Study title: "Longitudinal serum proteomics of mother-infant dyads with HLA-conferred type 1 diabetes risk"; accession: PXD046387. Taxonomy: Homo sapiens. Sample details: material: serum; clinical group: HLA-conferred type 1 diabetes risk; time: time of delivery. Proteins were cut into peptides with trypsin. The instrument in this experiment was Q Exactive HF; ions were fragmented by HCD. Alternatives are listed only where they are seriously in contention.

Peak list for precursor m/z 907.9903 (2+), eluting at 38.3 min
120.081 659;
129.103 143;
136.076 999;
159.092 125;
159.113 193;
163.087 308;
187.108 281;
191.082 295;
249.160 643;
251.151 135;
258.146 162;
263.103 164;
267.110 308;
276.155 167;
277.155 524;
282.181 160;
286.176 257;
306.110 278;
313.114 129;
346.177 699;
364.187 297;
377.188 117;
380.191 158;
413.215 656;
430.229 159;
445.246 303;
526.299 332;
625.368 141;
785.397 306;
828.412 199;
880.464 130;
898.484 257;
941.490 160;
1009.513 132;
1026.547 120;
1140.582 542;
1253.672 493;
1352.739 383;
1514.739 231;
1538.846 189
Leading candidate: YLSVVLNQLC(cam)VLHEK, 90%
Mods: carbamidomethylation on C10; Molecular formula: C82H135N21O23S; Error: -5.5 ppm; Backbone bonds with an ion: 12 of 14; From protein: Albumin (ALB, P02768); Protein positions: 476-490; Protein's organism: Homo sapiens; Cleavage: one end was not made by the enzyme
Identified fragments:
mz,ion
276.155,y2
413.215,y3
526.299,y4
625.368,y5
785.397,y6
898.484,y7
1026.547,y8
1140.582,y9
1253.672,y10
1352.739,y11
1538.846,y13
277.155,b2
364.187,b3
129.103,y1-H2O
258.146,y2-H2O
880.464,y7-H2O
1009.513,y8-NH3
346.177,b3-H2O
445.246,b4-H2O
249.160,a2
159.113,int SV-CO
187.108,int SV
251.151,int LH
267.110,int HE
286.176,int SVV
380.191,int LHE
136.076,imm Y